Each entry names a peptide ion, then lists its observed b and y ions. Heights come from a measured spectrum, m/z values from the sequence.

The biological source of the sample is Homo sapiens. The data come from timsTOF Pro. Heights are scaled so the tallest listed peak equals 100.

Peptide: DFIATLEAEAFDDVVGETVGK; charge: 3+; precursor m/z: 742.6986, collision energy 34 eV
345.20 84 y7 2+
376.19 100 b3
404.25 37 y4
548.27 54 b5
590.31 45 y6
683.33 25 y13 2+
689.38 45 y7
788.45 54 y8
790.40 38 b7
903.48 48 y9
990.48 27 b9

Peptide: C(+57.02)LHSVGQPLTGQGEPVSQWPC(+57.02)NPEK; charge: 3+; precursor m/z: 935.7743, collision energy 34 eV
373.21 35 y3
411.18 24 b3
440.21 7 b8 2+
465.71 48 y7 2+
529.74 29 y8 2+
547.28 44 b10 2+
639.82 43 b12 2+
647.28 25 y5
668.33 56 b13 2+
671.32 100 y11 2+
732.85 29 b14 2+
735.84 40 y12 2+
744.33 39 y6
782.36 13 b7
830.91 17 b16 2+
856.89 19 y15 2+
874.43 53 b17 2+
930.41 32 y7
938.45 54 b18 2+
992.50 47 b9
1012.48 36 y18 2+
1031.49 20 b19 2+
1080.02 32 b20 2+
1093.55 25 b10
1145.50 48 y9
1217.06 19 b22 2+
1244.57 26 y10
1341.63 19 y11
1527.69 11 y13

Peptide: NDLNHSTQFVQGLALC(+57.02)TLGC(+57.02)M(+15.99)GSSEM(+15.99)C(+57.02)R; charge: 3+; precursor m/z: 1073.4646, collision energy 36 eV
495.18 60 y8 2+
575.19 100 y9 2+
698.26 24 y5
763.37 39 b14 2+
790.79 72 y13 2+
819.92 60 b15 2+
1031.93 49 y18 2+
1057.47 38 b9
1149.38 29 y9
1206.40 45 y10

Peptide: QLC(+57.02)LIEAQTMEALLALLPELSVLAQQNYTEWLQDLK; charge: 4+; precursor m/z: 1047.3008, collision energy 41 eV
375.22 100 y3
628.35 80 b5
802.45 61 y6
931.49 88 y7
1138.08 71 y19 2+

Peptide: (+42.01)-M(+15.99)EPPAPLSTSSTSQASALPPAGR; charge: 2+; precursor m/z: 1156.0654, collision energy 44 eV
881.41 59 b8
967.53 16 y10
1155.61 100 y12
1156.52 50 b11
1344.60 13 b13

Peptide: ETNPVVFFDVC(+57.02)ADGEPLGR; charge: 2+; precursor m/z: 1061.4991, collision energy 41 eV
232.14 42 y2
345.14 100 b3
442.28 52 y4
541.26 27 b5
571.32 28 y5
628.34 39 y6
640.33 42 b6
743.37 30 y7
787.40 23 b7
814.41 22 y8
934.47 23 b8
974.44 24 y9
1049.49 13 b9
1073.50 29 y10
1148.56 42 b10
1188.53 10 y11
1335.60 24 y12

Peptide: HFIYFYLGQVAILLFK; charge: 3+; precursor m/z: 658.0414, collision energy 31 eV
561.28 64 b4
704.47 46 y6
708.35 59 b5
803.54 37 y7
871.41 83 b6
1041.52 100 b8
1169.58 59 b9

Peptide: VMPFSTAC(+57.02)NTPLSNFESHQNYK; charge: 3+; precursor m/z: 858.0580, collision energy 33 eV
231.12 60 b2
328.17 41 b3
475.24 45 b4
552.28 31 y4
562.27 49 b5
663.32 20 b6
732.35 64 y12 2+
776.37 34 y6
782.87 31 y13 2+
839.89 42 y14 2+
894.38 33 b8
905.41 37 y7
919.91 42 y15 2+
955.43 100 y16 2+
1005.95 43 y17 2+
1049.47 26 y18 2+
1123.00 43 y19 2+
1171.53 29 y20 2+

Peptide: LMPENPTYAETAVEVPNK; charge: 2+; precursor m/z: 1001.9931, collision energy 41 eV
358.21 73 y3
457.28 77 y4
585.27 76 b5
586.32 86 y5
682.32 100 b6
685.39 77 y6
986.52 69 y9
1057.55 35 y10

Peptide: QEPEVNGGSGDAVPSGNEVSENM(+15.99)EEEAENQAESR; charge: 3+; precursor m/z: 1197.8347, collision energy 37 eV
391.19 50 y3
833.37 37 y7
841.33 51 y14 2+
904.41 43 y8
934.38 72 y16 2+
1162.50 27 y10
1176.48 100 y21 2+
1240.54 66 b13